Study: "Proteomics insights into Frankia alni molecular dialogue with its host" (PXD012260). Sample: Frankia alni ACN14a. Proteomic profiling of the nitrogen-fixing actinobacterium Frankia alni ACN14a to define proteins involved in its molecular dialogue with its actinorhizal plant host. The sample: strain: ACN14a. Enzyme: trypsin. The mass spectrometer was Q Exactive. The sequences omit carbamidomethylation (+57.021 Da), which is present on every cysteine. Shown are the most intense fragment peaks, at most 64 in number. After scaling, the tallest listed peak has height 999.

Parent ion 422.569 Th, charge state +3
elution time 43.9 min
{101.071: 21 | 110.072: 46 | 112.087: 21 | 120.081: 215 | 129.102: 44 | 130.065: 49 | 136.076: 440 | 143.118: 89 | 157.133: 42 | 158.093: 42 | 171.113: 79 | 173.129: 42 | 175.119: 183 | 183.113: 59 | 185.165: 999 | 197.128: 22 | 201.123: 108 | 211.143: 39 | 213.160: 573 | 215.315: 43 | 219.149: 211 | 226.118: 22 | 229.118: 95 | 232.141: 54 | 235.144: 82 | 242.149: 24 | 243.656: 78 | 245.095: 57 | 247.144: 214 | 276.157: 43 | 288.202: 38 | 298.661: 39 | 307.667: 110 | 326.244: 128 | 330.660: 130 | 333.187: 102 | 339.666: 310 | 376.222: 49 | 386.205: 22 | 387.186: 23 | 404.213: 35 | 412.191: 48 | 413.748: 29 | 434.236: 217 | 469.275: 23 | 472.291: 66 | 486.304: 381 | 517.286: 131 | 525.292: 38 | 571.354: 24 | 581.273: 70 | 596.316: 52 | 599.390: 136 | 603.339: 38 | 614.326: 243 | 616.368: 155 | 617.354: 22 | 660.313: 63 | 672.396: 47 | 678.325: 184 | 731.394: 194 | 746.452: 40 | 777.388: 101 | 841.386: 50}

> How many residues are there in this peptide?
Number of residues: 11.

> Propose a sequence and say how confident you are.
LVLVYPM[Oxidation]TTGR
Confidence: 99%

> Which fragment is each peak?
175.12	y1
232.14	y2
333.19	y3
434.24	y4
581.27	y5
678.33	y6
339.67	y6++
841.39	y7
213.16	b2
326.24	b3
158.09	y1-NH3
614.33	y6-CH4SO
660.31	y6-H2O
307.67	y6-CH4SO++
330.66	y6-H2O++
777.39	y7-CH4SO
412.19	y7-H2O++
185.17	a2
245.10	internal PM[Oxidation]
376.22	internal LVY
112.09	immonium R-NH3
136.08	immonium Y

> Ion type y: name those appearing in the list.
y1, y2, y3, y4, y5, y6 and y7.

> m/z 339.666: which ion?
m/z 339.666 = y6++; the last 6 residues (PMTTGR), charge 2+.

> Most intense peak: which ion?
Identity of m/z 185.165: a2 - the first 2 residues (LV), charge 1+, minus CO.

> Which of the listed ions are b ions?
b2 and b3.